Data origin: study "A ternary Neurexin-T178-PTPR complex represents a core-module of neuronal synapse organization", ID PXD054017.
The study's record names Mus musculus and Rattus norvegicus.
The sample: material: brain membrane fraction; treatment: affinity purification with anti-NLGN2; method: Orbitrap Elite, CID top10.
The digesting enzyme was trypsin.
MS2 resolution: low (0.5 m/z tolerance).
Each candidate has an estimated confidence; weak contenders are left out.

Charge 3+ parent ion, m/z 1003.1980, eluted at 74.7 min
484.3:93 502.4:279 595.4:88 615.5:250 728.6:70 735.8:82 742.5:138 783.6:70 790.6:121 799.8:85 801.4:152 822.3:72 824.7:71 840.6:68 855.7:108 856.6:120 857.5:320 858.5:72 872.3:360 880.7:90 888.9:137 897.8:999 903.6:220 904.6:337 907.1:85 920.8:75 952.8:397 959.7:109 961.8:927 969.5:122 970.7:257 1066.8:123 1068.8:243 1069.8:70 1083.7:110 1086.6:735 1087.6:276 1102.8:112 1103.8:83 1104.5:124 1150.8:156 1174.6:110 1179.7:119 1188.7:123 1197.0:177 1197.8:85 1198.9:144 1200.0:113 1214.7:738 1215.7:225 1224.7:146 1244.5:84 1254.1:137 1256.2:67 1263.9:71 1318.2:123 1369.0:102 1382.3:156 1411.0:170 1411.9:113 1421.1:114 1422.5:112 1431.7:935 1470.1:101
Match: AHVTLGC(+47.98)AADVQPVQTGLDLLEILQQVK
Reliability: medium
Not ruled out: nothing close
Neutral mass: 3006.572 Da
Matched peaks: 484.3 = y4-H2O, 502.4 = y4, 615.5 = y5, 728.6 = y6, 783.6 = b8-H2O, 799.8 = y14++, 801.4 = b8, 857.5 = y7, 858.5 = y7 iso1, 872.3 = b9, 897.8 = y16++, 952.8 = y17-H2O++ or y8-H2O, 961.8 = y17++, 969.5 = b10-H2O, 970.7 = y8, 1066.8 = y9-NH3, 1068.8 = y19++, 1083.7 = y9, 1086.6 = b11, 1087.6 = b11 iso1, 1104.5 = y20++, 1198.9 = y10, 1200.0 = y10 iso1, 1214.7 = b12, 1215.7 = b12 iso1, 1254.1 = b24++, 1318.2 = b25++, 1369.0 = y12, 1411.0 = b14, 1411.9 = b14 iso1, 1422.5 = b27-H2O++, 1431.7 = b27++, 1470.1 = y13